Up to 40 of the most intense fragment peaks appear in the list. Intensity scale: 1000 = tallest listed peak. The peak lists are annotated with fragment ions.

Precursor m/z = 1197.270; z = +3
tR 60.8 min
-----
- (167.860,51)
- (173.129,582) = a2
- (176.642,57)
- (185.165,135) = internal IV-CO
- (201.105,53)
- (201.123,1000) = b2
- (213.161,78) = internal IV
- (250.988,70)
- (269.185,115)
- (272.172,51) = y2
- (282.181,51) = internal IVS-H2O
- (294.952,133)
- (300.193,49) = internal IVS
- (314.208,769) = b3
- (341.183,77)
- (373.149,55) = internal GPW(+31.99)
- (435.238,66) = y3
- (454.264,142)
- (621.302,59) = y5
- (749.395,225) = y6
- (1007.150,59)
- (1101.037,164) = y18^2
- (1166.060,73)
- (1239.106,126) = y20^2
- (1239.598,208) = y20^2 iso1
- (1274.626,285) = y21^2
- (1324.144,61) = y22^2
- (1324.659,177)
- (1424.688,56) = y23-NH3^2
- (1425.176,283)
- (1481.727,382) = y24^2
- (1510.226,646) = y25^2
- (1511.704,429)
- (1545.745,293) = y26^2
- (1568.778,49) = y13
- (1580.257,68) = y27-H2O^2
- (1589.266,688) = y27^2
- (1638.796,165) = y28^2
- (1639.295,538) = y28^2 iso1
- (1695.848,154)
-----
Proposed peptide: SIIVSAGPW(+31.99)VAFEQSNFRGEMFILEKGEYPR
Est. probability: 85%
Other contenders: none close
Chemical formula: C164H245N41O48S
Intensity explained: 79%
Source protein: Beta-crystallin B1 (CRYBB1, P53674)
Measured neutral mass: 3588.788 Da
Order taken from the database: S1-I2, P8-W9, F12-E13, Q14-R18, G19-E25, G27-E28, P30-R31

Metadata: Organism(s): Homo sapiens. Recorded for this sample: material: lens fiber cells; extract: urea-soluble fraction; lens region: inner nucleus. enzyme=trypsin. The fragmentation method was HCD, and the measurements were made on Q Exactive.